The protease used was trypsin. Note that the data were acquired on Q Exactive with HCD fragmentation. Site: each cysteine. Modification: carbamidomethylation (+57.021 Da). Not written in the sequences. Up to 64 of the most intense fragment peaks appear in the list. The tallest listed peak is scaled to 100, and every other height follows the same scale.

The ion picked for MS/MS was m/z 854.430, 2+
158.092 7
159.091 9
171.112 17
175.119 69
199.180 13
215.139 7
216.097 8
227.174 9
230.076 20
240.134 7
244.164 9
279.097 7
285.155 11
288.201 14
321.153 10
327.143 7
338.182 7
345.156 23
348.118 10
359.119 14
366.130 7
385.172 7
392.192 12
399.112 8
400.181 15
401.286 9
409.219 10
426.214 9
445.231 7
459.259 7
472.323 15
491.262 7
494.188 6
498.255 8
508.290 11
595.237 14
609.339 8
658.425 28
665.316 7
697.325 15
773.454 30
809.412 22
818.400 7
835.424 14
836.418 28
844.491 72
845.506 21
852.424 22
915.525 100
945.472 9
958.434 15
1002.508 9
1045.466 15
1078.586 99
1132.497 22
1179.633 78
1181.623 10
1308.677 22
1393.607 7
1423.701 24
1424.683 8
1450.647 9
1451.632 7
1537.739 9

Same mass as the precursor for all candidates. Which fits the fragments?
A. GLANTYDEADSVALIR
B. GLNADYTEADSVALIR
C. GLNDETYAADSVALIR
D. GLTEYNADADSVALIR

It's C: GLNDETYAADSVALIR.

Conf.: 0.99
What each peak is:
y1-NH3: 158.092
b2: 171.112
y1: 175.119
int(LI-CO): 199.180
int(LI): 227.174
int(ND): 230.076
b3: 285.155
y2: 288.201
int(NDE): 359.119
b4: 400.181
y3: 401.286
y4: 472.323
y6: 658.425
y7: 773.454
y8: 844.491
y9: 915.525
y10: 1078.586
y11: 1179.633
y12: 1308.677
y13: 1423.701
y14: 1537.739